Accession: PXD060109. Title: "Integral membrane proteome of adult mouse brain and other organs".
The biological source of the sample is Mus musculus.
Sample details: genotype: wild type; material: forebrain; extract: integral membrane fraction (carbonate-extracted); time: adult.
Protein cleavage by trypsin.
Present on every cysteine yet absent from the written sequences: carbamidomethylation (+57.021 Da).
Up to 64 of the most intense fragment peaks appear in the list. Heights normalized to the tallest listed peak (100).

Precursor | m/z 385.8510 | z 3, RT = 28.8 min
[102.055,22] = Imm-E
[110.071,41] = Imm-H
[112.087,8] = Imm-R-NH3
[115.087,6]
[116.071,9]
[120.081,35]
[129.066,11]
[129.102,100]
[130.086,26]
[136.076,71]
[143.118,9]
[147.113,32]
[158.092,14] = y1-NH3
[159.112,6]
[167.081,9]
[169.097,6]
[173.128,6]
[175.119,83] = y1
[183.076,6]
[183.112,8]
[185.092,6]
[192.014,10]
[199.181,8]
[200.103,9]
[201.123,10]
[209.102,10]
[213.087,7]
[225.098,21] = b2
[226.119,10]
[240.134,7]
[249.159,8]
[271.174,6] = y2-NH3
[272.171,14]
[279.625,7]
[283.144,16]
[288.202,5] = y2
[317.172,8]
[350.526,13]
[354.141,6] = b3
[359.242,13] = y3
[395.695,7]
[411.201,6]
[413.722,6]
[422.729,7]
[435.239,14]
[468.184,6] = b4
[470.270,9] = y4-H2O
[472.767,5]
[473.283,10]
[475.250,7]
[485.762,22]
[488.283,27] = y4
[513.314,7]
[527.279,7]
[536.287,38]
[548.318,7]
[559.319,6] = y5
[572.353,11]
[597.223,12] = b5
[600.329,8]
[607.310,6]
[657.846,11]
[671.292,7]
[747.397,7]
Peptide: SHENEAEALR
Probability: 0.99
Mods: none
Calculated monoisotopic mass: 1154.5316 Da
Share of listed intensity explained: 29%
Protein match: Unconventional myosin-Va (Myo5a, Q99104)
Residues: 1332-1341
Measured neutral mass: 1154.531 Da